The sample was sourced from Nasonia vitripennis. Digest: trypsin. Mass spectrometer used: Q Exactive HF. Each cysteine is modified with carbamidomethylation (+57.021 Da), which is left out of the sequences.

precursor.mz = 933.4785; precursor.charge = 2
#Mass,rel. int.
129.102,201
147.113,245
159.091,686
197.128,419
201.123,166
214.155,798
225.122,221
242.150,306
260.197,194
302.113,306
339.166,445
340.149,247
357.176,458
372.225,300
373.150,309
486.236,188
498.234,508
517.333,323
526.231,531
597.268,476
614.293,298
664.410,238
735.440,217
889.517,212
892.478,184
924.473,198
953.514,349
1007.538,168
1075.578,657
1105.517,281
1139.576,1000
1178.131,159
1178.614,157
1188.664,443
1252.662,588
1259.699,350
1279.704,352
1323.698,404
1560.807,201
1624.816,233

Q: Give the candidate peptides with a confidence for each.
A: QIDWALGEAM[Oxidation]AFGSLLK
Assignment confidence: very strong, 99%

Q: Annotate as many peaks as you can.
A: 129.102 [y1-H2O] | 147.113 [y1] | 159.091 [imm(W)] | 201.123 [internal SL] | 214.155 [a2] | 225.122 [b2-NH3] | 242.150 [b2] | 260.197 [y2] | 302.113 [internal DW] | 339.166 [b3-H2O] | 340.149 [b3-NH3] | 357.176 [b3] | 373.150 [internal DWA] | 486.236 [internal IDWA] | 517.333 [y5] | 526.231 [b4-NH3] | 597.268 [b5-NH3] | 614.293 [b5] | 735.440 [y7] | 889.517 [y9-CH4SO] | 924.473 [precursor-H2O 2+] | 953.514 [y9] | 1075.578 [y11-CH4SO] | 1139.576 [y11] | 1188.664 [y12-CH4SO] | 1252.662 [y12] | 1259.699 [y13-CH4SO] | 1323.698 [y13] | 1560.807 [y15-CH4SO] | 1624.816 [y15]

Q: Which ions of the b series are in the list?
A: b2, b3 and b5.

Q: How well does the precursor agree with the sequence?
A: +1.7 ppm, based on a calculated m/z of 933.4769.